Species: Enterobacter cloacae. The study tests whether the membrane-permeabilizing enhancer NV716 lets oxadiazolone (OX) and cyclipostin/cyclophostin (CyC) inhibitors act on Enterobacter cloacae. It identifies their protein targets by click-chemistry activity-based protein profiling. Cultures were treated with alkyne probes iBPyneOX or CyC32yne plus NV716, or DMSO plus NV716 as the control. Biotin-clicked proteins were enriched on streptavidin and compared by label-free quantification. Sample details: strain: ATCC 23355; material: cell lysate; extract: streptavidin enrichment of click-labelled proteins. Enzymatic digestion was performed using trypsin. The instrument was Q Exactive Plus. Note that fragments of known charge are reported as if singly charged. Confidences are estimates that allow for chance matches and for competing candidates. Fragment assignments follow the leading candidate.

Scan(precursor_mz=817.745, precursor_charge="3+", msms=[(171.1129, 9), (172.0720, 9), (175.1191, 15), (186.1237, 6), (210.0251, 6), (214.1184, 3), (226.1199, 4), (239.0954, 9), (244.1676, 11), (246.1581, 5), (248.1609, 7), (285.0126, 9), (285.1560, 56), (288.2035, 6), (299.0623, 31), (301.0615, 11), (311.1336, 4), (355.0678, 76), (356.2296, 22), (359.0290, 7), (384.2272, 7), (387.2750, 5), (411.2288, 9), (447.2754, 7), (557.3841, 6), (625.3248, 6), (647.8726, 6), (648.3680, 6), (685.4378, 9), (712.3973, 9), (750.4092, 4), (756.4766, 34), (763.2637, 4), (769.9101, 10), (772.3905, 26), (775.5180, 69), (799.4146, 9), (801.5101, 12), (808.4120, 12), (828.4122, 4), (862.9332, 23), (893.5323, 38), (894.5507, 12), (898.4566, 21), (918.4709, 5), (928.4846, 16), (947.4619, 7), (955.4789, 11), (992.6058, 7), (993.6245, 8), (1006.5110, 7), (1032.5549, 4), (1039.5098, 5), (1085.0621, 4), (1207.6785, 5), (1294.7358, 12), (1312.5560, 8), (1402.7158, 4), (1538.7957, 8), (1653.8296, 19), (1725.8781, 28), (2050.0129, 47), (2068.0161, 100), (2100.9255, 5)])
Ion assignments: [(175.1191, "y1+ +R"), (288.2035, "y2+ +I"), (387.2750, "y3+ +V"), (557.3841, "y5+ +GL"), (685.4378, "y6+ +Q"), (756.4766, "y7+ +A"), (893.5323, "y8+ +H"), (447.2754, "y8++"), (992.6058, "y9+ +V"), (1207.6785, "y11+ +SQ"), (1294.7358, "y12+ +S"), (647.8726, "y12++"), (712.3973, "y13++ +E"), (1538.7957, "y14+ +D"), (769.9101, "y14++"), (1653.8296, "y15+ +D"), (862.9332, "y16++ +A"), (898.4566, "y17++ +A"), (955.4789, "y18++ +N"), (2068.0161, "y20+ +GT"), (171.1129, "b2+ +IG"), (285.1560, "b3+ +N"), (384.2272, "b4+ +V"), (2050.0129, "y20-H2O+"), (356.2296, "a4+"), (172.0720, "int(GN)"), (186.1237, "int(NV-CO)"), (214.1184, "int(NV)")]
Hits:
1. IGNVGTNAADDESSQVHAQGLVIR [99%]
Cleavages seen: 19 of 23 | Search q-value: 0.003 | Precursor neutral mass: 2450.213 Da | Peptide ends: one end was not made by the enzyme | Order not fixed by the main ion series: I1-G2, G5-T6, S14-Q15, G20-L21